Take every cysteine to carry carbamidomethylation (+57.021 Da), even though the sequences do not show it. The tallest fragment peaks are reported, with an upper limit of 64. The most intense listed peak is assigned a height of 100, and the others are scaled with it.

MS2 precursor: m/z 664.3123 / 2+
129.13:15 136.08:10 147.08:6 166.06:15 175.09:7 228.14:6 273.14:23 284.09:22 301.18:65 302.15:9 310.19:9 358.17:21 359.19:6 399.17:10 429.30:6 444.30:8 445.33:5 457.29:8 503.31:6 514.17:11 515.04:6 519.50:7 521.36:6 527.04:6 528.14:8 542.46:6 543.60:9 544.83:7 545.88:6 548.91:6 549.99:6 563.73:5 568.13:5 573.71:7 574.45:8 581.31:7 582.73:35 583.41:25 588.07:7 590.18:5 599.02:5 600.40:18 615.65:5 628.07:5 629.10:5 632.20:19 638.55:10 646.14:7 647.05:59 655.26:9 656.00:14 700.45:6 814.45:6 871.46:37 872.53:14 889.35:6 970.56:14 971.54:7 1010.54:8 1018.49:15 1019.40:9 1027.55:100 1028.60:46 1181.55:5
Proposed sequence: YHGVGNTAEHSR, probability 0.99
Modified residues: none | Chemical formula: C55H82N20O19 | Precursor mass error: +2.7 ppm | Explained intensity: 51% | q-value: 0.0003 | From protein: 60S ribosomal subunit protein L31, putative (Tb09.211.3270, Q38DH8) | Organism: Trypanosoma brucei | Stretches of unproven order: T7-E9, H10-S11
Fragment ions: 175.09 = y1, 273.14 = a2, 301.18 = b2, 358.17 = b3, 359.19 = b3 iso1, 399.17 = y3, 429.30 = a4, 457.29 = b4, 514.17 = b5 or y10^2, 581.31 = y5-H2O, 582.73 = y11^2, 655.26 = p-H2O^2, 700.45 = y6, 814.45 = y7, 871.46 = y8, 872.53 = y8 iso1, 970.56 = y9, 971.54 = y9 iso1, 1010.54 = y10-NH3, 1027.55 = y10, 1028.60 = y10 iso1

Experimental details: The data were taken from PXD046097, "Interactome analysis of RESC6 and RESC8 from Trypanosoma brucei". The specimen is from Trypanosoma brucei. Conditions of this sample: strain: procyclic form 29-13; material: mitochondrial extract; extract: streptavidin pulldown of biotinylated proteins; genotype: RESC6-TurboID, RESC14 RNAi. The peptides result from digestion with trypsin. These are HCD spectra acquired on Orbitrap Fusion Lumos. MS2 resolution: low (0.5 m/z tolerance).